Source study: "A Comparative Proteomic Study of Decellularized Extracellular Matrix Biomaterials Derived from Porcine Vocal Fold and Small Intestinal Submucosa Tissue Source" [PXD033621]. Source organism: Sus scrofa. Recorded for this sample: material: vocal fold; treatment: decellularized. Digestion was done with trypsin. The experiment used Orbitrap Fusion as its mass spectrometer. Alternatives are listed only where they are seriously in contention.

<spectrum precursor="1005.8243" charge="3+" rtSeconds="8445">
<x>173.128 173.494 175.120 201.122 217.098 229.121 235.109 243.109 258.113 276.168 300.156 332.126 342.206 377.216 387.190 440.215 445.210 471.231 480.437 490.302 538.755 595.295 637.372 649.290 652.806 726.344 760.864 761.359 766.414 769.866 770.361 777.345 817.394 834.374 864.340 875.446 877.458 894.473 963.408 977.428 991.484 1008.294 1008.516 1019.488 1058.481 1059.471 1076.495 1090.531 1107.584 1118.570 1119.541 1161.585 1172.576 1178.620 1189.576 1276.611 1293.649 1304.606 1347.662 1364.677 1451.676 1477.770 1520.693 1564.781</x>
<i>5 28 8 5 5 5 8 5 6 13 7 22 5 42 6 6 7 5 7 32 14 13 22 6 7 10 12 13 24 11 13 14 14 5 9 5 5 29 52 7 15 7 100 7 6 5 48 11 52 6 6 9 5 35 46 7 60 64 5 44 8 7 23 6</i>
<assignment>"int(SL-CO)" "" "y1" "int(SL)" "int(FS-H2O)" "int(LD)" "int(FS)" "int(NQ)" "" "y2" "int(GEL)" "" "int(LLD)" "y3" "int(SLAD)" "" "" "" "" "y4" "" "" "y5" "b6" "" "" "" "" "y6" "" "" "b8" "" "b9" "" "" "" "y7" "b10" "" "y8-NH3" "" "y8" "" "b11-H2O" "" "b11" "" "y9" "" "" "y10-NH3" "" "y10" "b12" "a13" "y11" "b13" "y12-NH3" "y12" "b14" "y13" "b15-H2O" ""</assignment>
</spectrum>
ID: VPS[+27.9949]SSYGAGELLDFSLADAVNQEFLTTR 0.20; VPSS[+27.9949]SYGAGELLDFSLADAVNQEFLTTR 0.20; VPSSS[+27.9949]YGAGELLDFSLADAVNQEFLTTR 0.20
Same sequence; the site is what is uncertain.
Neutral mass: 3014.451 Da